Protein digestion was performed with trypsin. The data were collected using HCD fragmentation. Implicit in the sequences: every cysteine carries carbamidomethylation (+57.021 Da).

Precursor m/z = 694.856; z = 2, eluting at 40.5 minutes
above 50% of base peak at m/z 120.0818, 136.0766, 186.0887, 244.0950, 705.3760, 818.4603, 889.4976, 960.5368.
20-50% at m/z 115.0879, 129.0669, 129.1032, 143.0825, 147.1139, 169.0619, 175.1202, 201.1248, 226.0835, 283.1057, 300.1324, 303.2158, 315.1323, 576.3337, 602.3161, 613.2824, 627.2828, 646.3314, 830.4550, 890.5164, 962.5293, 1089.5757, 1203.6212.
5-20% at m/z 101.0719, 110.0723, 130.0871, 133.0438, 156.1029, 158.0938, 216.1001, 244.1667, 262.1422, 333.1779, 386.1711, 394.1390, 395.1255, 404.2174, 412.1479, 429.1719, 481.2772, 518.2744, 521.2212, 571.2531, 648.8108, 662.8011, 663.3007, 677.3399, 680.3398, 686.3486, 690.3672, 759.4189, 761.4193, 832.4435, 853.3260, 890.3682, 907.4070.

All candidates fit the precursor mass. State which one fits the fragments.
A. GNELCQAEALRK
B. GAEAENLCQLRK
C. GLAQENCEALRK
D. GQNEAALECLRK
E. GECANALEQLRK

Option D. Series b and y, matched ions: 2 for A, 3 for B, 3 for C, 14 for D and 2 for E.

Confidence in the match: 99%
Labelled peaks: 147.1139 -> y1 | 303.2158 -> y2 | 576.3337 -> y4 | 705.3760 -> y5 | 818.4603 -> y6 | 889.4976 -> y7 | 960.5368 -> y8 | 1089.5757 -> y9 | 1203.6212 -> y10 | 602.3161 -> y10^2 | 186.0887 -> b2 | 300.1324 -> b3 | 429.1719 -> b4 | 571.2531 -> b6 | 129.1032 -> y1-18 | 130.0871 -> y1-17 | 169.0619 -> b2-17 | 283.1057 -> b3-17 | 412.1479 -> b4-17 | 158.0938 -> a2 | 686.3486 -> p-17^2 | 115.0879 -> int AA-28 | 143.0825 -> int AA | 216.1001 -> int NE-28 | 226.0835 -> int NE-18 | 244.0950 -> int NE | 315.1323 -> int NEA | 386.1711 -> int NEAA | 101.0719 -> immonium Q | 133.0438 -> immonium C(cam)